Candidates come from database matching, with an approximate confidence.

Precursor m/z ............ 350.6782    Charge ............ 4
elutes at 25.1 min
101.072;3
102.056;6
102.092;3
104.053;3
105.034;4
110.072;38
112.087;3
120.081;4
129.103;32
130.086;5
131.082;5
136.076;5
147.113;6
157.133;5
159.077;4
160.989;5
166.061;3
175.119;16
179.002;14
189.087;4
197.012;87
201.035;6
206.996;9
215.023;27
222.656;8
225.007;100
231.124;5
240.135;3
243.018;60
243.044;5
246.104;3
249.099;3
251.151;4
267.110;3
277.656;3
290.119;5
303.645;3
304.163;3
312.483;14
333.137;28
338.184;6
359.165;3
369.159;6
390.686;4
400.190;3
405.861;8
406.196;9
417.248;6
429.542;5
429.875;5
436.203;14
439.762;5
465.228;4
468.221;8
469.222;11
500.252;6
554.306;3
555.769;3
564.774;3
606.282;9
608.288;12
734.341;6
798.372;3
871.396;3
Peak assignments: 175.119 -> y1 | 338.184 -> y2 | 469.222 -> y3 | 606.282 -> y4 | 303.645 -> y4(2+) | 734.341 -> y5 | 871.396 -> y6 | 436.203 -> y6(2+) | 500.252 -> y7(2+) | 564.774 -> y8(2+) | 608.288 -> y9(2+) | 405.861 -> y9(3+) | 429.542 -> y10(3+) | 359.165 -> y5-NH3(2+) | 555.769 -> y8-H2O(2+) | 157.133 -> a2 | 101.072 -> Q immonium | 102.056 -> E immonium | 104.053 -> M immonium | 110.072 -> H immonium | 112.087 -> R-NH3 immonium | 136.076 -> Y immonium | 406.196 -> y9(3+)+i | 429.875 -> y10(3+)+i
Possible peptides: {"LASEKHQHMYR": "confident, 99%"}
Elemental formula: C60H94N20O17S | Error: +0.7 ppm | Cleavages seen: 10 of 10 | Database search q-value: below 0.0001 | Taxon: Homo sapiens | Neutral mass: 1398.684 Da | Order not shown by the fragments: none

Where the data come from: Species in the dataset: Homo sapiens and Mus musculus. Protease for the digest: trypsin. Spectrometer: Q Exactive.